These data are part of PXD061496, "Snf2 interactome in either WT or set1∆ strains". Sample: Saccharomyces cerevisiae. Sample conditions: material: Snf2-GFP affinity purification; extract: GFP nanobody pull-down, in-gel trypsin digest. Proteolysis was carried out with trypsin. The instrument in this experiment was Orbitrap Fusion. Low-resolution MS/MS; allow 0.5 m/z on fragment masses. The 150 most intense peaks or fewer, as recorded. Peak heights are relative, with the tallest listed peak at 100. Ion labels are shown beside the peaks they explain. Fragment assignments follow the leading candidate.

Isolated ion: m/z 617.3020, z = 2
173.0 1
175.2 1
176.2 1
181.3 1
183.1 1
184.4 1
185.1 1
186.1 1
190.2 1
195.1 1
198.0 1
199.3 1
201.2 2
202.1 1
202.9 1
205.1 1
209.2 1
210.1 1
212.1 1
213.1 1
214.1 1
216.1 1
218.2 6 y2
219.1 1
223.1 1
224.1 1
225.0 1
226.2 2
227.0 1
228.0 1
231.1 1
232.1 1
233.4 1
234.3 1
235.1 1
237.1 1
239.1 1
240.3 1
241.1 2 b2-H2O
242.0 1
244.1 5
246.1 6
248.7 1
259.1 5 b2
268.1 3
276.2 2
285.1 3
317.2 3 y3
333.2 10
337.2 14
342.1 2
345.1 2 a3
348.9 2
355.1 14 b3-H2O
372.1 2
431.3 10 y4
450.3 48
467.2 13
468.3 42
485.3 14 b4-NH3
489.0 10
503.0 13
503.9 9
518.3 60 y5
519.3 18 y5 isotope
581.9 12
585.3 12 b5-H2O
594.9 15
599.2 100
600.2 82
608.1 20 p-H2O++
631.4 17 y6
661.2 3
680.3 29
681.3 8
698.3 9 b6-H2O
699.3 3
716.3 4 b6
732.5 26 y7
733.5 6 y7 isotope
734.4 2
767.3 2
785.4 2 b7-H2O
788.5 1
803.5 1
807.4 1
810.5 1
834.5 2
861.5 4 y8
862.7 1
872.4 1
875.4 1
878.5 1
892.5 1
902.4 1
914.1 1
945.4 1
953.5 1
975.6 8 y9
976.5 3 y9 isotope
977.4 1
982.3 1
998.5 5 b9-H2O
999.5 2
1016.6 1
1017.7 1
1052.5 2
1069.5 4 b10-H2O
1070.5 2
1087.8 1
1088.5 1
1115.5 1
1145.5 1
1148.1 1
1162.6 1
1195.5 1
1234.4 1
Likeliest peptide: EENETISNVAK
Probability correct: 0.99
Modified residues: none
Matched intensity: 34%
Backbone bonds with an ion: 8 of 10
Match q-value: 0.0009
From protein: Transcription regulatory protein SNF2 (SNF2, P22082)
Residues: 393-403
Protein's organism: Saccharomyces cerevisiae
Neutral mass: 1232.589 Da